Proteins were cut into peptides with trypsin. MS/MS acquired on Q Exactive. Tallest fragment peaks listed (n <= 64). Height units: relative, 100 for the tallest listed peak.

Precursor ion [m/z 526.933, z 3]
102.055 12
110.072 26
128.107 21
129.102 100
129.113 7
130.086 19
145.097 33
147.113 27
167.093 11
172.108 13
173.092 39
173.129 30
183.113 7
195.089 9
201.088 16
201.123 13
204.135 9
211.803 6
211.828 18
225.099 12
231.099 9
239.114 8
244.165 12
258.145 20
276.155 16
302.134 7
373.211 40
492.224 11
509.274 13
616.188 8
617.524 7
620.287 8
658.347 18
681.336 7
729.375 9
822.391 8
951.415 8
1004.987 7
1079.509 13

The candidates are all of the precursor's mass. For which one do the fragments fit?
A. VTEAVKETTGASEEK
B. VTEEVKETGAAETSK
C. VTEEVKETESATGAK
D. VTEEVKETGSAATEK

(A)

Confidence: high
Marked peaks: {"y_1": 147.11, "y_2": 276.16, "y_4": 492.22, "y_6": 620.29, "y_8": 822.39, "y_9": 951.42, "y_10": 1079.51, "b_2": 201.12, "y_1-H2O": 129.10, "y_1-NH3": 130.09, "y_2-H2O": 258.15, "y_6-NH3++": 302.13, "y_13-NH3++": 681.34, "b_2-H2O": 183.11, "a_2": 173.13, "imm(E)": 102.06}